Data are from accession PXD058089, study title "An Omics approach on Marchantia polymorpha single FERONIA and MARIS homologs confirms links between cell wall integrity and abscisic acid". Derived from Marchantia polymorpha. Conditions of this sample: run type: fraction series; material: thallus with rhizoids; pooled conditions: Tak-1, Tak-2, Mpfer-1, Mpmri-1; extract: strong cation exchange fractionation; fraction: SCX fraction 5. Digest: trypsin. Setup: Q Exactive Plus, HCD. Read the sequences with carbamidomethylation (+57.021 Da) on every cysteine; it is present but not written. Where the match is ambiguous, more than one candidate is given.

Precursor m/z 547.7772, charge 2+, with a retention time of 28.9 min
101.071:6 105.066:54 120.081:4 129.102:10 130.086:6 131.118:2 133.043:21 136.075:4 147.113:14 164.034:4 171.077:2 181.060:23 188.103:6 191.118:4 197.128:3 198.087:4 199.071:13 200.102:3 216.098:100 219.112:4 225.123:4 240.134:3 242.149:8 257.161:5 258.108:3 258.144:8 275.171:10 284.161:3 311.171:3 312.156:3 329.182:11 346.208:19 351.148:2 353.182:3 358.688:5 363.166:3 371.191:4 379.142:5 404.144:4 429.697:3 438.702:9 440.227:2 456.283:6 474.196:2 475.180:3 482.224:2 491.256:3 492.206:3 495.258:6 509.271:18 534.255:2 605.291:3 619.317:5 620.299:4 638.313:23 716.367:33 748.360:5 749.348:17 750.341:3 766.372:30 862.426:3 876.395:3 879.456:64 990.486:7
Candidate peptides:
1. SQLQEYAQK - very high, 99%
Monoisotopic mass: 1093.5404 Da; Precursor error: -0.5 ppm; Matched intensity: 66%; Bonds covered: 7 of 8; From protein: DRBM domain-containing protein (AXG93_3756s1210, A0A176VI63); Protein positions: 50-58; Protein's organism: Marchantia polymorpha
Interpreted peaks:
101.07,imm(Q)
129.10,y1-H2O
130.09,y1-NH3
136.08,imm(Y)
147.11,y1
188.10,a2
198.09,b2-H2O
199.07,b2-NH3
200.10,internal-AQ
216.10,b2
242.15,internal-QL
257.16,y2-H2O
258.11,internal-QE
258.14,y2-NH3
275.17,y2
311.17,b3-H2O
312.16,b3-NH3
329.18,b3
346.21,y3
353.18,internal-LQE-H2O
363.17,internal-YAQ
371.19,internal-LQE
440.23,y7^2+
492.21,internal-QEYA
495.26,y8-H2O^2+
509.27,y4
534.26,internal-LQEY
620.30,y5-H2O
638.31,y5
748.36,y6-H2O
749.35,b6
766.37,y6
862.43,y7-NH3
879.46,y7
990.49,y8-NH3